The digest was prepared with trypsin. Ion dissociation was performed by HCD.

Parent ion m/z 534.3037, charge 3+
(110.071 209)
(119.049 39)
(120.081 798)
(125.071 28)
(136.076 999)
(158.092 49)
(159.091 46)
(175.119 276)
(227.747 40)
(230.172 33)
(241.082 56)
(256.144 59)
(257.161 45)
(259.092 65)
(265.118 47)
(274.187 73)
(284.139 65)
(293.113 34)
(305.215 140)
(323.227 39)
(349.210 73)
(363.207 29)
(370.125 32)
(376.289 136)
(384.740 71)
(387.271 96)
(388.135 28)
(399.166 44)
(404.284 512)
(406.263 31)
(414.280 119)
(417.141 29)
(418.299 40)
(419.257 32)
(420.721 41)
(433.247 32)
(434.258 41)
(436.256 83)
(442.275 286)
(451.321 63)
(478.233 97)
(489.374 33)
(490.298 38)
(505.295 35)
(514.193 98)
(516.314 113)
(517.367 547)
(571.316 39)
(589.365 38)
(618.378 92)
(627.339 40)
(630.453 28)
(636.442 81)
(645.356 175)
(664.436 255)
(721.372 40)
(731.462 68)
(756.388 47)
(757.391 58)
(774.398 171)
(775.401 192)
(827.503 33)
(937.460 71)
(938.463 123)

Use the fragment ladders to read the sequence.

The precursor is at m/z 534.3037, its charge is 3+, and its neutral mass is 1599.889 Da.

y ladder from the C-terminus, baseline water + proton = 19.018:
y1 175.119: +156.101 = R
y2 274.187: +99.068 = V
y3 387.271: +113.084 = L/I
y4 516.314: +129.043 = E
y5 645.356: +129.042 = E
y6 774.398: +129.042 = E
y7 937.460: +163.062 = Y
Last y ion to MH+: 663.44 = a gap, not read here

Reading the b ions from the N-terminus, with a proton (1.007) as the start:
b1 404.284: +403.277 = V with the terminal +304.21
b2 517.367: +113.083 = L/I
b3 664.436: +147.069 = F
b4 827.503: +163.067 = Y

The matching sequence is (tmtpro)-VLFYEEELVR, which has a calculated mass of 1599.883 Da. The mass differences alone cannot distinguish L from I.

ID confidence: high
Ion assignments:
136.076 → imm(Y)
120.081 → imm(F)
517.367 → b(2)+
404.284 → b(1)+
175.119 → y(1)+
664.436 → b(3)+
645.356 → y(5)+
774.398 → y(6)+
305.215 → tag ion
376.289 → a(1)+
516.314 → y(4)+
387.271 → y(3)+
636.442 → a(3)+
274.187 → y(2)+
937.460 → y(7)+
259.092 → internal EE
241.082 → internal EE-H2O
158.092 → y(1)-NH3+
756.388 → y(6)-H2O+
265.118 → internal YE-CO
257.161 → y(2)-NH3+
627.339 → y(5)-H2O+
293.113 → internal YE
827.503 → b(4)+
489.374 → a(2)+
370.125 → internal EEE-H2O
388.135 → internal EEE